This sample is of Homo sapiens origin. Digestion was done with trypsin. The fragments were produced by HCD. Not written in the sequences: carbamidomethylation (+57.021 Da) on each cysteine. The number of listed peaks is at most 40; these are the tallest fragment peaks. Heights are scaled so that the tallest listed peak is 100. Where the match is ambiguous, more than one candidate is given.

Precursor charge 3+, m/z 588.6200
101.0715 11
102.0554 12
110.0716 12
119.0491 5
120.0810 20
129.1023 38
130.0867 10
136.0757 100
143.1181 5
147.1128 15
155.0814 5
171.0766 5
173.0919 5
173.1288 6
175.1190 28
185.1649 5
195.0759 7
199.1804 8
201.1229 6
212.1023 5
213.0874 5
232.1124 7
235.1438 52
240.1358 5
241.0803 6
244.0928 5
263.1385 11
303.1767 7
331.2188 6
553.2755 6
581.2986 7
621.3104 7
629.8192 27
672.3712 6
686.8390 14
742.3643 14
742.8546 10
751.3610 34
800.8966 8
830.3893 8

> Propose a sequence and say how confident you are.
YVENPSQVLNCERR
Estimated confidence: high

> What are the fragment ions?
136.0757 is immonium Y, 235.1438 is a2, 751.3610 is y12²⁺, 175.1190 is y1, 629.8192 is y10²⁺, 686.8390 is y11²⁺, 102.0554 is immonium E, 101.0715 is immonium Q, 263.1385 is b2, 742.8546 is y12-NH3²⁺, 830.3893 is y6-NH3, 800.8966 is y13²⁺, 621.3104 is y10-NH3²⁺, 581.2986 is y9²⁺, 331.2188 is y2, 212.1023 is internal NP, 244.0928 is internal EN

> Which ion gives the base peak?
The ion immonium Y accounts for m/z 136.0757: the immonium ion of tyrosine.

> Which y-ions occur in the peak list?
y1, y2, y9, y10, y11, y12 and y13.

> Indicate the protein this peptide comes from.
Nuclear pore complex protein Nup155 (NUP155, O75694), residues 1334 to 1347.

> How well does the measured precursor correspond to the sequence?
Theoretical m/z 588.6213; mass error -2.2 ppm.